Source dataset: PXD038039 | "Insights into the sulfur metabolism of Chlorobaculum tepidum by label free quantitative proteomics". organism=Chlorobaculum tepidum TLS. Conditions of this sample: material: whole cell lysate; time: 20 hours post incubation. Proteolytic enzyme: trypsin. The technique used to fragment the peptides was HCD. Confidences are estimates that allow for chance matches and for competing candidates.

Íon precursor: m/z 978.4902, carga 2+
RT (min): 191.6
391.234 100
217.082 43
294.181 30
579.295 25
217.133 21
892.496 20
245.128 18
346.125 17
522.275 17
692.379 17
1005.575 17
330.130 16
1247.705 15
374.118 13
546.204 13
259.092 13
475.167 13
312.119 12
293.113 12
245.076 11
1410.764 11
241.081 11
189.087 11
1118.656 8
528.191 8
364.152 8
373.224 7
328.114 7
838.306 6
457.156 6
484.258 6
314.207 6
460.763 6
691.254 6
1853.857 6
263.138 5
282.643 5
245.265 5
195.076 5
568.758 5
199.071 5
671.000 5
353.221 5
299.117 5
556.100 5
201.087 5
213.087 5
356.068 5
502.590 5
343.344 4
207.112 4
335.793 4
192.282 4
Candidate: TDEEAYELLSLLGMPFK, confident, 99%
Molecular formula: C89H138N18O29S | Calculated mass: 1954.9598 Da | Explained intensity: 85% | Taxon: Chlorobaculum tepidum
Peak assignments:
391.234 100 y3
217.082 43 b2
294.181 30 y2
579.295 25 y5
217.133 21 internal-PF-CO
892.496 20 y8
245.128 18 internal-PF
346.125 17 b3
522.275 17 y4
692.379 17 y6
1005.575 17 y9
330.130 16 internal-EEA
1247.705 15 y11
374.118 13 internal-DEE
546.204 13 b5
259.092 13 internal-EE
475.167 13 b4
312.119 12 internal-EEA-H2O
293.113 12 internal-YE
245.076 11 internal-DE
1410.764 11 y12
241.081 11 internal-EE-H2O
189.087 11 a2
1118.656 8 y10
528.191 8 b5-H2O
364.152 8 internal-EAY
373.224 7 y3-H2O
328.114 7 b3-H2O
838.306 6 b7
457.156 6 b4-H2O
484.258 6 ?
314.207 6 internal-LLS
460.763 6 ?
691.254 6 b6-H2O
1853.857 6 ?
263.138 5 ?
282.643 5 ?
245.265 5 ?
195.076 5 ?
568.758 5 ?
199.071 5 b2-H2O
671.000 5 ?
353.221 5 ?
299.117 5 ?
556.100 5 ?
201.087 5 internal-EA
213.087 5 ?
356.068 5 ?
502.590 5 ?
343.344 4 ?
207.112 4 ?
335.793 4 ?
192.282 4 ?